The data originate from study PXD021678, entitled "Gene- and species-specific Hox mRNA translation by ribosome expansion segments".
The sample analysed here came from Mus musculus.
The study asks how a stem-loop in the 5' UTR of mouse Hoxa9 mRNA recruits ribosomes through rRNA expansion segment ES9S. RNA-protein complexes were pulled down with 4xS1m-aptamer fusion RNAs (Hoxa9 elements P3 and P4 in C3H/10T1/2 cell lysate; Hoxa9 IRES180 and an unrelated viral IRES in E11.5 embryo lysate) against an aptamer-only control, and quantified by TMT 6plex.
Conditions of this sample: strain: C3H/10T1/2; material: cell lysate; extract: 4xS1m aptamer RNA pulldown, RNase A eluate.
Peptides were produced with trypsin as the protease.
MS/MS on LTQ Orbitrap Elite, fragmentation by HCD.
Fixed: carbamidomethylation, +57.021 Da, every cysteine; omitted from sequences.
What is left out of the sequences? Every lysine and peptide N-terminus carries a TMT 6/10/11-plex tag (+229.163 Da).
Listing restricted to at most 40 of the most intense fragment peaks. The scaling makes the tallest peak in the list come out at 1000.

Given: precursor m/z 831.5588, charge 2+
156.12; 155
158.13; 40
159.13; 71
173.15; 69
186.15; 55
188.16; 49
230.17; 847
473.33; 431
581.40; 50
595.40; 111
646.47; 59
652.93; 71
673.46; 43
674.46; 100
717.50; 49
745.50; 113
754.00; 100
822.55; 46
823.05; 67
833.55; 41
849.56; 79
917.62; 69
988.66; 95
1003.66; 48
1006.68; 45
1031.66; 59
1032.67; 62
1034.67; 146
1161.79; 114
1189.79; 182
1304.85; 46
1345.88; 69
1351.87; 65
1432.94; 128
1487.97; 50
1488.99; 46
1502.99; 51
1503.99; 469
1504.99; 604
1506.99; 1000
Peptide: SKASKPK
Reliability: 0.50
Competing matches: none of these (0.50)
Observed mass: 1661.103 Da
Peak labels:
156.12; 155 unassigned
158.13; 40 unassigned
159.13; 71 unassigned
173.15; 69 unassigned
186.15; 55 unassigned
188.16; 49 unassigned
230.17; 847 tag ion
473.33; 431 y2
581.40; 50 unassigned
595.40; 111 b5++
646.47; 59 a2
652.93; 71 unassigned
673.46; 43 y6++
674.46; 100 b2
717.50; 49 a3
745.50; 113 b3
754.00; 100 unassigned
822.55; 46 p-H2O++
823.05; 67 p-NH3++
833.55; 41 unassigned
849.56; 79 unassigned
917.62; 69 y4
988.66; 95 y5
1003.66; 48 unassigned
1006.68; 45 unassigned
1031.66; 59 unassigned
1032.67; 62 unassigned
1034.67; 146 unassigned
1161.79; 114 a5
1189.79; 182 b5
1304.85; 46 unassigned
1345.88; 69 unassigned
1351.87; 65 unassigned
1432.94; 128 unassigned
1487.97; 50 unassigned
1488.99; 46 unassigned
1502.99; 51 unassigned
1503.99; 469 unassigned
1504.99; 604 unassigned
1506.99; 1000 unassigned